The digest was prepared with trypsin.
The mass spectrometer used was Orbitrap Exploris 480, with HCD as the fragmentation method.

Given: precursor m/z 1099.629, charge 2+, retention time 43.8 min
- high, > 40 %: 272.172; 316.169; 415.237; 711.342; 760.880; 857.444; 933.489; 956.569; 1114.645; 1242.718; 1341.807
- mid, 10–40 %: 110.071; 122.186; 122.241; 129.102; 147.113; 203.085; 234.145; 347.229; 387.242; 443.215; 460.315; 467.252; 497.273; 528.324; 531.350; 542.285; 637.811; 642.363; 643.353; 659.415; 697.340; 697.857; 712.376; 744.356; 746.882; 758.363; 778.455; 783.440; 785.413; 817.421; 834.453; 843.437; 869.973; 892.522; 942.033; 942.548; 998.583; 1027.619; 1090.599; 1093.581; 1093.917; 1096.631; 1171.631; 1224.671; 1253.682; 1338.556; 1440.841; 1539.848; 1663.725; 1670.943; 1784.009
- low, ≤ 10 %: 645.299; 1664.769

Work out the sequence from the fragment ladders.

The precursor ion at m/z 1099.629 carries charge 2+, so its neutral mass is 2197.243 Da.

y ladder from the C-terminus, baseline water + proton = 19.018:
y1 147.113: +128.095 = K
y2 234.145: +87.032 = S
y3 347.229: +113.084 = L/I
y4 460.315: +113.086 = L/I
y5 531.350: +71.035 = A
y6 659.415: +128.065 = Q
y(n) 956.569: +297.154 = a stretch that the mass alone does not identify
y(n) 1027.619: +71.050 = A
y(n) 1114.645: +87.026 = S
y(n) 1341.807: +227.162 = a gap that may be K + V (this step gives no order)
y(n) 1670.943: +329.136 = a stretch that the mass alone does not identify
y(n) 1784.009: +113.066 = L/I
From: last y ion; to: whole peptide (MH+); difference: 414.24 = a stretch that the mass alone does not identify

The b ions, taken from the N-terminus, build up from a proton (1.007):
b2 203.085: +202.078 = a gap that may be A + M, or C + V, or D + S, or T + T (this step gives no order)
b3 316.169: +113.084 = L/I
b4 415.237: +99.068 = V
b5 528.324: +113.087 = L/I
b6 643.353: +115.029 = D
b7 758.363: +115.010 = D
b8 857.444: +99.081 = V
b(n) 1171.631: +314.187 = a gap that may be K + W (this step gives no order)
b(n) 1539.848: +368.217 = a stretch that the mass alone does not identify

Result: (202.078 Da)LVLDDV(227.162 Da)SA(297.154 Da)QALLSK, incomplete where a mass is shown. Read L as L or I.

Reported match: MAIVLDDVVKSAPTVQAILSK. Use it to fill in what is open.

The gap of 202.078 is MA, calculated 202.078.
The gap of 227.162 is VK, calculated 227.163.
The gap of 297.154 is PTV, calculated 297.169.
Total: 2197.239 Da calculated, 2197.243 Da from the precursor.

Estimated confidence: 0.99
Ions assigned:
129.102	y1-H2O
147.113	y1
203.085	b2
234.145	y2
316.169	b3
347.229	y3
387.242	a4
415.237	b4
443.215	VLDD internal
460.315	y4
497.273	PTVQA internal
528.324	b5
531.350	y5
643.353	b6
659.415	y6
712.376	b14-NH3 2+
758.363	b7
778.455	y15 2+
834.453	b16 2+
857.444	b8
869.973	b17 2+
892.522	y17 2+
942.033	y18 2+
956.569	y9
998.583	y19 2+
1027.619	y10
1096.631	y11-H2O
1114.645	y11
1171.631	b11
1224.671	b12-H2O
1242.718	y12
1341.807	y13
1539.848	b15
1670.943	y16
1784.009	y17